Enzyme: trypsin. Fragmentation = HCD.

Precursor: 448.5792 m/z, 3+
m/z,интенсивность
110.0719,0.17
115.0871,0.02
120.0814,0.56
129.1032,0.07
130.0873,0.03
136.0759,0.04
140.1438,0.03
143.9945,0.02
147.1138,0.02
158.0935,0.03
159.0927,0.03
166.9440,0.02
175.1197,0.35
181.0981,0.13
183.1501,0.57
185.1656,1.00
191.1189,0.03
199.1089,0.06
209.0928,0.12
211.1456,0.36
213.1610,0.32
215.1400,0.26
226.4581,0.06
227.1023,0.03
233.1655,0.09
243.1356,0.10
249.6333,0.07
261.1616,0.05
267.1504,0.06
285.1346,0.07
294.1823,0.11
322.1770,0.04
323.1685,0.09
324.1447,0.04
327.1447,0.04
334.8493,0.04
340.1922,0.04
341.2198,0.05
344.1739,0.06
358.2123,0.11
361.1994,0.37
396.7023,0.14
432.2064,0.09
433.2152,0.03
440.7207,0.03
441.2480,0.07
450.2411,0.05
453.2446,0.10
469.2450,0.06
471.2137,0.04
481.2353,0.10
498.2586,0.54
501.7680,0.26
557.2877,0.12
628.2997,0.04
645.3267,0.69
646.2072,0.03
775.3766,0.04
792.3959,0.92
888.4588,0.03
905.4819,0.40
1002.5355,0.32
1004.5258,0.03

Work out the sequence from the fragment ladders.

From precursor m/z 448.5792 and charge 3+, the neutral mass comes to 1342.716 Da.

y series, C-terminal end first, starting from the mass of water plus a proton (19.018):
y1 175.1197: +156.1019 = R
y2 361.1994: +186.0797 = W
y3 498.2586: +137.0592 = H
y4 645.3267: +147.0681 = F
y5 792.3959: +147.0692 = F
y6 905.4819: +113.0860 = L/I
y7 1002.5355: +97.0536 = P
The gap from the last y ion to the whole peptide (MH+) is 341.19, which corresponds to residues not identified by this step

Result: <gap 341.19>PLFFHWR, incomplete where a mass is shown. I and L are not distinguished.

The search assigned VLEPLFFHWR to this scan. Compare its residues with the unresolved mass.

341.19: VLE, 341.195 by calculation
Calculated mass 1342.719 Da; observed 1342.716 Da.

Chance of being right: 99%
Ions assigned: {"110.07": "Imm-H", "120.08": "Imm-F", "158.09": "y(1)-NH3", "159.09": "Imm-W", "175.12": "y(1)", "183.15": "internal PL-CO", "185.17": "a(2)", "199.11": "internal EP-CO", "209.09": "internal EP-H2O", "211.15": "internal PL", "213.16": "b(2)", "215.14": "internal LE-CO", "227.10": "internal EP", "233.17": "internal LF-CO", "243.14": "internal LE", "249.63": "y(3)++", "261.16": "internal LF", "285.13": "internal FH", "323.17": "y(4)++", "324.14": "internal HW", "334.85": "y(7)+++", "344.17": "y(2)-NH3", "358.21": "internal PLF", "361.20": "y(2)", "396.70": "y(5)++", "432.21": "internal FFH", "453.24": "y(6)++", "471.21": "internal FHW", "481.24": "y(3)-NH3", "498.26": "y(3)", "501.77": "y(7)++", "557.29": "y(8)-H2O++", "628.30": "y(4)-NH3", "645.33": "y(4)", "775.38": "y(5)-NH3", "792.40": "y(5)", "888.46": "y(6)-NH3", "905.48": "y(6)", "1002.54": "y(7)"}